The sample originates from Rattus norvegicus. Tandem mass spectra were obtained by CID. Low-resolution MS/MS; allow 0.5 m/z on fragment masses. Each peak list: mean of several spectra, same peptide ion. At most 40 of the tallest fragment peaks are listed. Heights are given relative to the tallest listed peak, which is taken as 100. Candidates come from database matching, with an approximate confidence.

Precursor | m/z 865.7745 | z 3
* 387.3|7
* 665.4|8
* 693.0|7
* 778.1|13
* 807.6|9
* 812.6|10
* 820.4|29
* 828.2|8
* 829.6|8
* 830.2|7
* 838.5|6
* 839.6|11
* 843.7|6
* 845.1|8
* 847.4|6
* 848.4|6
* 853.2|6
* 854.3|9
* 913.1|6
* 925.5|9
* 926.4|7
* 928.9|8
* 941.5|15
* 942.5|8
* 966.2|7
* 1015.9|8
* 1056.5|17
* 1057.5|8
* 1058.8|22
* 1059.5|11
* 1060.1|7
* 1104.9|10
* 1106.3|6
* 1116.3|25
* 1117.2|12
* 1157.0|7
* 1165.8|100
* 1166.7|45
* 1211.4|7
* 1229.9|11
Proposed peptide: HKVDFLIENDAEKDYLYDVLR [99%]
Theoretical neutral mass: 2594.3017 Da
Share of listed intensity explained: 56%
Order not shown by the fragments: F5-E8, N9-D10, A11-K13, Y15-L16, Y17-D18, V19-R21
Marked peaks: y3+ (387.3), y5+ (665.4), y11++ (693.0), y13++ (807.6), y20+++ (820.4), b14++ (828.2), y7+ (941.5), y7+ isotope (942.5), b16++ (966.2), y8+ (1056.5), y8+ isotope (1057.5), y17++ (1058.8), b18++ (1104.9), y18++ (1116.3), y19++ (1165.8), y20++ (1229.9)